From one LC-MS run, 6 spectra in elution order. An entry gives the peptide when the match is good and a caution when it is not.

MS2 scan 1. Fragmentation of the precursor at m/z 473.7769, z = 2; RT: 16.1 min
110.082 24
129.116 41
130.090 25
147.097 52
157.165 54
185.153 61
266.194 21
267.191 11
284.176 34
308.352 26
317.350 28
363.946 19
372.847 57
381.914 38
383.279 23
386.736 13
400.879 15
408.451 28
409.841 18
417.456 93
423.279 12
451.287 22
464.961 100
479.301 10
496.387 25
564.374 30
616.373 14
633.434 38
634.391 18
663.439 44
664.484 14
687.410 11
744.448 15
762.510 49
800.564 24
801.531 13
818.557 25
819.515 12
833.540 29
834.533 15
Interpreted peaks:
- y2, 284.176
- y4-NH3, 479.301
Sequence: LAEHLVHK (uncertain, 60%)

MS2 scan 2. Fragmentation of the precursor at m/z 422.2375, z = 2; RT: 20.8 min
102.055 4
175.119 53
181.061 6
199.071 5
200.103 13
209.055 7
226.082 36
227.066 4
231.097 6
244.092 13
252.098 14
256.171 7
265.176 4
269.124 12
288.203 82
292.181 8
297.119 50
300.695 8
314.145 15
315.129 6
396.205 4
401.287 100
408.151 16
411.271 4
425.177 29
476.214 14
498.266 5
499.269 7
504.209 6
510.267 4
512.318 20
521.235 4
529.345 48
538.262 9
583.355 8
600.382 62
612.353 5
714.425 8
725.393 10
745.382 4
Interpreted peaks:
- a1, 102.055
- y1, 175.119
- internal-AQ, 200.103
- b2-H2O, 226.082
- b2-NH3, 227.066
- b2, 244.092
- y4++, 265.176
- y2, 288.203
- y5-NH3++, 292.181
- b3-H2O, 297.119
- y5++, 300.695
- internal-NAQ, 314.145
- b3, 315.129
- y3, 401.287
- b4-H2O, 425.177
- y4-NH3, 512.318
- y4, 529.345
- b5-H2O, 538.262
- y5-NH3, 583.355
- y5, 600.382
- y6, 714.425
Sequence: ENAQIIR (secure, 99%)
Modified residues: none
Chemical formula: C35H62N12O12
Calculated mass: 842.4610 Da
Cleavages seen: 6 of 6
Order not shown by the fragments: none

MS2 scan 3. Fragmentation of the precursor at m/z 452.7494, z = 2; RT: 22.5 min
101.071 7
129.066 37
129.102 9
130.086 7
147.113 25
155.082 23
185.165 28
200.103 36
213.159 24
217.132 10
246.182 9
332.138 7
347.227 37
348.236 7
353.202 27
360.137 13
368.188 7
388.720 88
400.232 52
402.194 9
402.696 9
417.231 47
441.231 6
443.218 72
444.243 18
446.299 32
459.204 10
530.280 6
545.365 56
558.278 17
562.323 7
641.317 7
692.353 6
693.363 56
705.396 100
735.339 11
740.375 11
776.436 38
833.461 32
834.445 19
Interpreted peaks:
- a2, 101.071
- b2, 129.066
- y1-H2O, 129.102
- y1-NH3, 130.086
- y1, 147.113
- b3, 200.103
- y2, 246.182
- a4, 332.138
- y3, 347.227
- y6++, 353.202
- b4, 360.137
- y7++, 388.720
- y8++, 417.231
- prec-NH3++, 444.243
- y4, 446.299
- b5, 459.204
- y5, 545.365
- b6, 558.278
- b7-H2O, 641.317
- y6, 705.396
- b8-H2O, 740.375
- y7, 776.436
- y8, 833.461
Sequence: AGAC[Carbamidomethyl]VVTVK (secure, 99%)
Modified residues: carbamidomethylation on C4
Chemical formula: C38H69N11O12S
Calculated mass: 903.4848 Da
Cleavages seen: 8 of 8
Order not shown by the fragments: none

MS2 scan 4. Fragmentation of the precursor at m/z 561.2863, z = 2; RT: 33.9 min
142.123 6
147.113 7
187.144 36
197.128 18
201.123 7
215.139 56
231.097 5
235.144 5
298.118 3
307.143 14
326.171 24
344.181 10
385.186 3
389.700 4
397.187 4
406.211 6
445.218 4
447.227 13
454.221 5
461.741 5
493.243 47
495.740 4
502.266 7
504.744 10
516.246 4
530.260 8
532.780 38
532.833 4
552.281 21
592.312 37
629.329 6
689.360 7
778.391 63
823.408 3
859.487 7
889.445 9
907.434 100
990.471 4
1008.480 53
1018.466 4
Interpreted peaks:
- y1, 147.113
- a2, 187.144
- b2-H2O, 197.128
- b2, 215.139
- internal-TE, 231.097
- y2, 307.143
- b3-H2O, 326.171
- b3, 344.181
- y6++, 389.700
- y3, 406.211
- y7-H2O++, 445.218
- y7++, 454.221
- y4, 493.243
- y8-H2O++, 495.740
- a4, 502.266
- y8++, 504.744
- internal-TEWV, 516.246
- b4, 530.260
- prec-H2O++, 552.281
- y5, 592.312
- b5, 629.329
- y6, 778.391
- y7, 907.434
- y8-H2O, 990.471
- y8, 1008.480
Sequence: ITEWVSVC[Carbamidomethyl]K (secure, 99%)
Modified residues: carbamidomethylation on C8
Chemical formula: C50H80N12O15S
Calculated mass: 1120.5587 Da
Cleavages seen: 8 of 8
Order not shown by the fragments: none

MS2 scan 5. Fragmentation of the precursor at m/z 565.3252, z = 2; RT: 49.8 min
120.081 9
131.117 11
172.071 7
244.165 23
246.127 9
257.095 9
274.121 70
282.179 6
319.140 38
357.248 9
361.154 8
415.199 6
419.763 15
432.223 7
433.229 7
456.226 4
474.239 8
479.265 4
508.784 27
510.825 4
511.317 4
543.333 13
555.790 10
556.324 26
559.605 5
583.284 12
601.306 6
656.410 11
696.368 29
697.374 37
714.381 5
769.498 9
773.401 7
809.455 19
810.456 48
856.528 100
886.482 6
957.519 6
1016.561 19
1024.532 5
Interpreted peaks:
- y2, 244.165
- a2, 246.127
- b2, 274.121
- y3, 357.248
- b3, 361.154
- y7-H2O++, 419.763
- b4-H2O, 456.226
- b4, 474.239
- y8++, 508.784
- y4, 543.333
- prec-H2O++, 556.324
- y5, 656.410
- y6, 769.498
- b6, 773.401
- y7, 856.528
- b7, 886.482
- y8, 1016.561
Sequence: IC[Carbamidomethyl]SLIWLPK (secure, 99%)
Modified residues: carbamidomethylation on C2
Chemical formula: C54H88N12O12S
Calculated mass: 1128.6365 Da
Cleavages seen: 7 of 8
Order not shown by the fragments: P8-K9

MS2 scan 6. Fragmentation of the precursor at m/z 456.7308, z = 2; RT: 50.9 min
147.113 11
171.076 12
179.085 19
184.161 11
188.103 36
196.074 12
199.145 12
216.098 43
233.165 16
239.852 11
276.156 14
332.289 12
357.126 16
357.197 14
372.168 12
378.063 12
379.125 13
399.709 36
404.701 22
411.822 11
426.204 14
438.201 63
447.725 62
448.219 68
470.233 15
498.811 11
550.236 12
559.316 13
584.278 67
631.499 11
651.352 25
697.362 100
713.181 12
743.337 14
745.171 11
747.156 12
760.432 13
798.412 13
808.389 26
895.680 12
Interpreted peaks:
- y1, 147.113
- a2, 188.103
- b2, 216.098
- y2, 276.156
- y7++, 399.709
- prec-H2O++, 447.725
- prec-NH3++, 448.219
- y4, 470.233
- y5, 584.278
- y6, 697.362
- y7, 798.412
Sequence: NTLNGHEK (secure, 99%)
Modified residues: none
Chemical formula: C37H61N13O14
Calculated mass: 911.4461 Da
Cleavages seen: 6 of 7
Order not shown by the fragments: G5-H6

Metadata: Conditions of this sample: run type: standard. Fragmentation was done with HCD. No biological sample was used; the peptides were synthesised.